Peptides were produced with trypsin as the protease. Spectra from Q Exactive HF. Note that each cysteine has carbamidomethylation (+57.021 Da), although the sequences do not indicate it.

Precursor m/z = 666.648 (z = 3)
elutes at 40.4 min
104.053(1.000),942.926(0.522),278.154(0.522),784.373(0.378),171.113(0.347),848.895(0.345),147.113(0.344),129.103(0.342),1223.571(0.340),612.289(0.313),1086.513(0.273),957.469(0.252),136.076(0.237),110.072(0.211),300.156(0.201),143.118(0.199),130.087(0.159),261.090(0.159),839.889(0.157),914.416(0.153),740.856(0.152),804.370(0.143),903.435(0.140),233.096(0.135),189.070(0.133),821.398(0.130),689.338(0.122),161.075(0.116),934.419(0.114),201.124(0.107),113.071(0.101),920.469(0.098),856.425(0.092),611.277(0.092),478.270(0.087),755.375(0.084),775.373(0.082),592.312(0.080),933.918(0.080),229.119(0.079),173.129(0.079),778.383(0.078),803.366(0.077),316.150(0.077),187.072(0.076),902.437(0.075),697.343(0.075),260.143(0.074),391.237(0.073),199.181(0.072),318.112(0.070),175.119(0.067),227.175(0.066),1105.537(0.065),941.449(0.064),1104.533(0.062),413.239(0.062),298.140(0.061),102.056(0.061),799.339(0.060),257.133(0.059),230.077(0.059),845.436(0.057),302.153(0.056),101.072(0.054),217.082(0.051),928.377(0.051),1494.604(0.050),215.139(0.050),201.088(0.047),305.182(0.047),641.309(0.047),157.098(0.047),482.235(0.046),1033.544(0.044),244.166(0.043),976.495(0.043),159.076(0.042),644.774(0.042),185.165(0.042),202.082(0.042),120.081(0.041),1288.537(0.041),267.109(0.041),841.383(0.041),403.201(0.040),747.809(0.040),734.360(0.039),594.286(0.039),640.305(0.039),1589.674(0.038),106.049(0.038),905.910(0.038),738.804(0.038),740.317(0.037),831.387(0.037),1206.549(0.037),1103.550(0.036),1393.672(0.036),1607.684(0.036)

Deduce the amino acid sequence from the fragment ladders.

Precursor m/z 666.648 at 3+ works out to 1996.922 Da neutral mass.

y series, C-terminal residue first, counted from water plus a proton (19.018):
y1 147.113: +128.095 = K
y2 278.154: +131.041 = M
y3 391.237: +113.083 = L/I
y4 478.270: +87.033 = S
y5 592.312: +114.042 = N
y6 755.375: +163.063 = Y
y7 856.425: +101.050 = T
y8 957.469: +101.044 = T
y9 1086.513: +129.044 = E
y10 1223.571: +137.058 = H
y12 1393.672: +170.101 = a gap consistent with A + V, or G + L/I
Step from the last y ion to MH+: 604.26 = a gap that this step does not resolve

Take a proton (1.007) as the start and read the b series from the N-terminus:
b2 171.113: +170.106 = a gap consistent with A + V, or G + L/I
b3 302.153: +131.040 = M

b 302.153 plus y 1393.672 differs from the neutral mass plus two protons by 303.11 = a gap that this step does not resolve

Sequence with mass gaps: [170.106]M[303.11][170.101]HETTYNSLMK. Leu and Ile weigh the same, so both are written L.

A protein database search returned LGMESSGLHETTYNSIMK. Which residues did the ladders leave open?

170.106 = LG (calculated 170.106)
303.11 = ESS (calculated 303.107)
170.101 = GL (calculated 170.106)
The peptide's calculated mass is 1996.923 Da.

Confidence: 99%
Matched peaks: y1 147.113, y2 278.154, y3 391.237, y4 478.270, y5 592.312, y6 755.375, y7 856.425, y8 957.469, y9 1086.513, y10 1223.571, y10²⁺ 612.289, y12 1393.672, y12²⁺ 697.343, y13²⁺ 740.856, y14²⁺ 784.373, y15²⁺ 848.895, y16²⁺ 914.416, y17²⁺ 942.926, b2 171.113, b3 302.153, y1-H2O 129.103, y1-NH3 130.087, y2-H2O 260.143, y10-NH3 1206.549, y15-H2O²⁺ 839.889, y16-NH3²⁺ 905.910, y17-H2O²⁺ 933.918, y17-NH3²⁺ 934.419, a2 143.118, int(GM-CO) 161.075, int(SI-CO) 173.129, int(GM) 189.070, int(SI) 201.124, int(NS) 202.082, int(ES) 217.082, int(ME-CO) 233.096, int(ME) 261.090, int(HE) 267.109, int(GME) 318.112, Imm-E 102.056, Imm-M 104.053, Imm-H 110.072, Imm-Y 136.076